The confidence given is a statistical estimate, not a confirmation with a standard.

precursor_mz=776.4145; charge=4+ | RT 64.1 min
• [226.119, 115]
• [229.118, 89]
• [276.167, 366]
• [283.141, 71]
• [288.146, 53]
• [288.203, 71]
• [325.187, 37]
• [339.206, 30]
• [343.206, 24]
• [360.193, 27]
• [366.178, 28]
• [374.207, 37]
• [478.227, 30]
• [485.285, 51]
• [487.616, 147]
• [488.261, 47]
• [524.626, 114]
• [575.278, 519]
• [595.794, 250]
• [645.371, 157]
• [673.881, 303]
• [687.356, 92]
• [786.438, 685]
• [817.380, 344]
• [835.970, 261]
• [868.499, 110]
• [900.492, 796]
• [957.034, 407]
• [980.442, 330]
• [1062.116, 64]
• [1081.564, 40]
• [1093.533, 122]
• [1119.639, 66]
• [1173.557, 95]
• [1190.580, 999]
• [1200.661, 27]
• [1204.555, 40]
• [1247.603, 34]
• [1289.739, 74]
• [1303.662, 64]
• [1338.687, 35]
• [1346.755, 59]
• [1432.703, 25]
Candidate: KAEAAHRILEGLGPQVELPLYNQPSDTR
How sure: 99%
Also possible: none close
Mods: none
Molecular formula: C136H220N40O43
Calculated mass: 3101.6258 Da
Matched intensity: 88%
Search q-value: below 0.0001
Source protein: Nuclear receptor corepressor 2 (Ncor2, Q9WU42)
Protein's organism: Mus musculus
Residues the ladder does not order: K1-L12, P14-Q15, S25-D26, T27-R28
Fragment annotation:
• [226.119, 115] int. PQ
• [229.118, 89] int. VE
• [276.167, 366] y2
• [283.141, 71] int. GPQ
• [288.146, 53] y5²⁺
• [288.203, 71] ?
• [325.187, 37] int. PQV
• [339.206, 30] ?
• [343.206, 24] ?
• [360.193, 27] ?
• [366.178, 28] ?
• [374.207, 37] int. PLY
• [478.227, 30] y4
• [485.285, 51] ?
• [487.616, 147] ?
• [488.261, 47] ?
• [524.626, 114] b15³⁺
• [575.278, 519] y5
• [595.794, 250] y10²⁺
• [645.371, 157] b12²⁺
• [673.881, 303] b13²⁺
• [687.356, 92] ?
• [786.438, 685] b15²⁺
• [817.380, 344] y7
• [835.970, 261] b16²⁺
• [868.499, 110] ?
• [900.492, 796] b17²⁺
• [957.034, 407] b18²⁺
• [980.442, 330] y8
• [1062.116, 64] ?
• [1081.564, 40] ?
• [1093.533, 122] y9
• [1119.639, 66] ?
• [1173.557, 95] y10-NH3
• [1190.580, 999] y10
• [1200.661, 27] b22²⁺
• [1204.555, 40] ?
• [1247.603, 34] ?
• [1289.739, 74] b12
• [1303.662, 64] y11
• [1338.687, 35] ?
• [1346.755, 59] b13
• [1432.703, 25] y12

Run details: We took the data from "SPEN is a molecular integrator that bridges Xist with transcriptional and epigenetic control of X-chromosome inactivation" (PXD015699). The sample derives from Mus musculus. Sample details: material: nuclear extract; extract: GFP-trap immunoprecipitate. Digestion enzyme: trypsin. For these measurements the instrument was Q Exactive HF-X and fragmentation was done by HCD.